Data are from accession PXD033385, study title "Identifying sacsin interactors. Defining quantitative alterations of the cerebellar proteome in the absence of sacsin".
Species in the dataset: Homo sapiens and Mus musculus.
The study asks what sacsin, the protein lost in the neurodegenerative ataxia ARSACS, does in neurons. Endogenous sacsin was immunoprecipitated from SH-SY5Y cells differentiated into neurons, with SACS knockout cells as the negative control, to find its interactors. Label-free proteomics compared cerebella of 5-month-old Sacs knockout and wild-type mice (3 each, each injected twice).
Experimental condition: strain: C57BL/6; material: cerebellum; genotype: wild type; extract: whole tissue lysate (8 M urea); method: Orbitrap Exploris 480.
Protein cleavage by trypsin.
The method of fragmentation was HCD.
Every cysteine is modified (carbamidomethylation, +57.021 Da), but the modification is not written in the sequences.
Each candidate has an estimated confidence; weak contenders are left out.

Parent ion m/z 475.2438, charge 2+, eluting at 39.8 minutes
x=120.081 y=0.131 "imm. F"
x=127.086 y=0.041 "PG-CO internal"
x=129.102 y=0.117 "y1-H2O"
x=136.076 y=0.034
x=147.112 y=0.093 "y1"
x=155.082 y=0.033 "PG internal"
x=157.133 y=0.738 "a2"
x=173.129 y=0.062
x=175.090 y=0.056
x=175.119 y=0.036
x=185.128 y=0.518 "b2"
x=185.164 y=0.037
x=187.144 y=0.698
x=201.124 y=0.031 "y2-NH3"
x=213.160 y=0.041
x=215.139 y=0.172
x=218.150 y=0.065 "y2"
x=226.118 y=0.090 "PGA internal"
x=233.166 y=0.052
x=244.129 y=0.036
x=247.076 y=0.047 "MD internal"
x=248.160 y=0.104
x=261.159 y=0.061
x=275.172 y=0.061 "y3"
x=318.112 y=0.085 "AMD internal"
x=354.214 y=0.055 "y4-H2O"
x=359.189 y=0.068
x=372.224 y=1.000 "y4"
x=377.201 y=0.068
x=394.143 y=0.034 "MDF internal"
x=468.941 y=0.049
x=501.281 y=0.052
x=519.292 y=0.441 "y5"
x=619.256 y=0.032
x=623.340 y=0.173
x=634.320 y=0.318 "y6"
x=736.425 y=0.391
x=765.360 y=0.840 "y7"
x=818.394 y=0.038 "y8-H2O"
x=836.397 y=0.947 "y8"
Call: IAMDFPGAK (very strong)
Formula: C43H68N10O12S
Precursor error: -0.9 ppm
Explained intensity: 72%
Backbone bonds with an ion: 8 of 8
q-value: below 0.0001
From protein: Aminomethyltransferase, mitochondrial (Amt, Q8CFA2)
Position in protein: 298-306